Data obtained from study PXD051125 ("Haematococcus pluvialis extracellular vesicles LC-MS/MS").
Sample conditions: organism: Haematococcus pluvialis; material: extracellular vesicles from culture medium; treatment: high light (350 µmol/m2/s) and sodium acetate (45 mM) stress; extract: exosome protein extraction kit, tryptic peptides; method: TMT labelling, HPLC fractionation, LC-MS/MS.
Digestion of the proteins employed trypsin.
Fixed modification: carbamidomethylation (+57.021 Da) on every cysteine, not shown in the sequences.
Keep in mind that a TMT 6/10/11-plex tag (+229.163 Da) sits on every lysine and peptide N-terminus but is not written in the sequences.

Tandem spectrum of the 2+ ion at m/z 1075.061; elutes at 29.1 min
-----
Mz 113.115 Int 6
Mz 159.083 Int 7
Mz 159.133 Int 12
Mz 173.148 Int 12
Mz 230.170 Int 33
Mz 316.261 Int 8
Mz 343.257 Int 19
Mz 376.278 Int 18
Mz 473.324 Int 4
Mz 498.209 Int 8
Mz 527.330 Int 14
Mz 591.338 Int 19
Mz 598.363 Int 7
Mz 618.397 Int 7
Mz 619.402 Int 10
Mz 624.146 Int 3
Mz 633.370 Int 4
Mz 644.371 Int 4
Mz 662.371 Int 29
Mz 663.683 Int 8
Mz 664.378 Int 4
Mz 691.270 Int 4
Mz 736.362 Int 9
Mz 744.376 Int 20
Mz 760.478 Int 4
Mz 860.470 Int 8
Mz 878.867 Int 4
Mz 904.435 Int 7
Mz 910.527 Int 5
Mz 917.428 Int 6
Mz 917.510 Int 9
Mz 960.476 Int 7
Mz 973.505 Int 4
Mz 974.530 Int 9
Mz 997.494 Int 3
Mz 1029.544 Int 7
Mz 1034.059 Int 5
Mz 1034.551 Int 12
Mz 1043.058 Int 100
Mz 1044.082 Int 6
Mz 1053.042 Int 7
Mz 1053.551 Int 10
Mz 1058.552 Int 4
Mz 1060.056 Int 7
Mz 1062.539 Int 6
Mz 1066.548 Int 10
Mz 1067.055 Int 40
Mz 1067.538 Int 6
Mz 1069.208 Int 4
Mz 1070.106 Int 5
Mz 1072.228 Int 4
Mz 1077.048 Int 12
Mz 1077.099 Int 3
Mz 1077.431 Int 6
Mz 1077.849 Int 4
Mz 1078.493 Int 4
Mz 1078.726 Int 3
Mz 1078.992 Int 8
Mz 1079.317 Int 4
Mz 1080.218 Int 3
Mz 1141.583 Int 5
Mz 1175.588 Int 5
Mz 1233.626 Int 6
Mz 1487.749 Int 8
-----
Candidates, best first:
1) IM[+15.9949]TAPTNSNGPSDELK (0.99)
Modifications: oxidation on M2 | Molecular formula: C85[13C]8H155N21[15N]2O32S | Theoretical neutral mass: 2148.1138 Da | Cleavages seen: 8 of 15
Matched peaks: 230.170 -> intact tag, 343.257 -> b_1, 376.278 -> y_1, 591.338 -> b_3, 618.397 -> y_3, 662.371 -> b_4, 744.376 -> y_12 2+, 860.470 -> b_6, 917.510 -> y_6, 1043.058 -> precursor-CH4SO 2+, 1066.548 -> precursor-NH3 2+, 1175.588 -> b_9, 1487.749 -> y_12